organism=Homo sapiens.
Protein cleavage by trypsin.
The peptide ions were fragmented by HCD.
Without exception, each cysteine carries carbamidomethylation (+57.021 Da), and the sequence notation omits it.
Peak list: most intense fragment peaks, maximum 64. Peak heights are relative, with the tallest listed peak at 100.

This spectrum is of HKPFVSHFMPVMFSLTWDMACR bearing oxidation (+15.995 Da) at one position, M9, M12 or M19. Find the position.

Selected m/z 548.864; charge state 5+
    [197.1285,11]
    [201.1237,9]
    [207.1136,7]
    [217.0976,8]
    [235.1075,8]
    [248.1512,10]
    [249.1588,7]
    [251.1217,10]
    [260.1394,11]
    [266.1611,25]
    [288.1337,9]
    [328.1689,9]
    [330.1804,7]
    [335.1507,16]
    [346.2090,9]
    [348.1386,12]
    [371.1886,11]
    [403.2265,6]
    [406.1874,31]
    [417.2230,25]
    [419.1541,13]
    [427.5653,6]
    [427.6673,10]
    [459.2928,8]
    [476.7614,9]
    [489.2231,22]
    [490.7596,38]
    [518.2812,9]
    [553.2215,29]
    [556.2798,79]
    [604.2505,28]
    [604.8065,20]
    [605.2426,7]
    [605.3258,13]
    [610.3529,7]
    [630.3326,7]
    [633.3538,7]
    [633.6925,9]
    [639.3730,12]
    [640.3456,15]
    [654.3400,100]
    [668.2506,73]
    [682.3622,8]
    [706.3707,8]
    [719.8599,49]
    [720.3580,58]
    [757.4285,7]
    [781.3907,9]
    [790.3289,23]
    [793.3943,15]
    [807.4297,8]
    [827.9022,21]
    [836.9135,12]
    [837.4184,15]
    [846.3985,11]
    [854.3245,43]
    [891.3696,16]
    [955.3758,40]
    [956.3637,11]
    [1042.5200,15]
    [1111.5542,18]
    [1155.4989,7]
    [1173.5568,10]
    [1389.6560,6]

M19 fits y5 at 668.2506, b12(2+) at 719.8599 and y6 at 854.3245; the alternative, M12, fails to. The signal assigned to b9(2+) at 556.2798, b11(2+) at 654.3400 and y5 at 668.2506 is compatible with M19 and not with M9. HKPFVSHFMPVMFSLTWDM(ox)ACR, modified at M19.

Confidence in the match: 90%
Fragment matches: b11(2+) = 654.3400 | b9(2+) = 556.2798 | y5 = 668.2506 | b12(2+)+i = 720.3580 | b12(2+) = 719.8599 | y6 = 854.3245 | y7 = 955.3758 | b8(2+) = 490.7596 | y3 = 406.1874 | y4 = 553.2215 | y5-64 = 604.2505 | b2 = 266.1611 | b7(2+) = 417.2230 | y6-64 = 790.3289 | y4-64 = 489.2231 | b14-18(2+) = 827.9022 | b10(2+) = 604.8065 | b9 = 1111.5542 | y2 = 335.1507 | b14(2+)+i = 837.4184 | b13(2+) = 793.3943 | y6-17(2+) = 419.1541 | b14(2+) = 836.9135 | int(PV) = 197.1285 | b9(3+) = 371.1886 | int(TW-28) = 260.1394 | y6(2+) = 427.6673 | b2-18 = 248.1512 | int(TW) = 288.1337 | int(SL) = 201.1237 | int(MPV) = 328.1689 | int(FS-18) = 217.0976 | int(FS) = 235.1075 | y9 = 1155.4989 | int(FS-28) = 207.1136